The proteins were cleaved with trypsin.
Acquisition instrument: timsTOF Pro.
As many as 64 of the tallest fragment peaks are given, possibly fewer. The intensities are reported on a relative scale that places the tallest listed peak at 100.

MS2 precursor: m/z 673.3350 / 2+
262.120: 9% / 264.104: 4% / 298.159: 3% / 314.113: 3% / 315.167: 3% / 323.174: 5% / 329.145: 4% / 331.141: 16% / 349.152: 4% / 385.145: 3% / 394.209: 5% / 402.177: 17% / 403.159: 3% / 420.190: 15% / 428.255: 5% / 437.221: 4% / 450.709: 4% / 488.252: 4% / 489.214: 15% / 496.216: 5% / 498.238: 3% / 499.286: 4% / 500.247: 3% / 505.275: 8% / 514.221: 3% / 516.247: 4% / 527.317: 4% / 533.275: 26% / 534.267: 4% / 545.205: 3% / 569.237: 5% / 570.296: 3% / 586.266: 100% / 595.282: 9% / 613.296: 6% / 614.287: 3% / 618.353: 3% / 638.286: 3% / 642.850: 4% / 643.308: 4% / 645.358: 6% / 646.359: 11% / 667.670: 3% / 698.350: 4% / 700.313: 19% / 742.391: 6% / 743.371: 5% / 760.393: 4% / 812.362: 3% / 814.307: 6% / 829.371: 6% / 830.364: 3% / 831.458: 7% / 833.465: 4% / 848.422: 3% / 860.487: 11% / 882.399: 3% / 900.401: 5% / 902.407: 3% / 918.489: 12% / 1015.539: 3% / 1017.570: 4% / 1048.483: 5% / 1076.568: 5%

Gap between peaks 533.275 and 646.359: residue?
Peak-to-peak difference 113.084; matches leucine or isoleucine (L/I), residue mass 113.084.

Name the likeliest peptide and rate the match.
NFSAIINPPQAC[+71.0371] (confidence 99%)

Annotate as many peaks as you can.
b_2 (262.120); y_2 (264.104); internal-PPQ (323.174); b_3-H2O (331.141); b_3 (349.152); internal-PPQA (394.209); b_4-H2O (402.177); b_4-NH3 (403.159); b_4 (420.190); y_4 (489.214); b_5-NH3 (516.247); b_5 (533.275); y_5-NH3 (569.237); y_5 (586.266); b_6 (646.359); y_6 (700.313); b_7-H2O (742.391); b_7-NH3 (743.371)

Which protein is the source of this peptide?
Dihydrolipoyllysine-residue acetyltransferase component of pyruvate dehydrogenase complex, mitochondrial (DLAT, P10515), residues 575 to 586.

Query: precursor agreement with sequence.
Expected m/z 673.3321; deviation +4.3 ppm.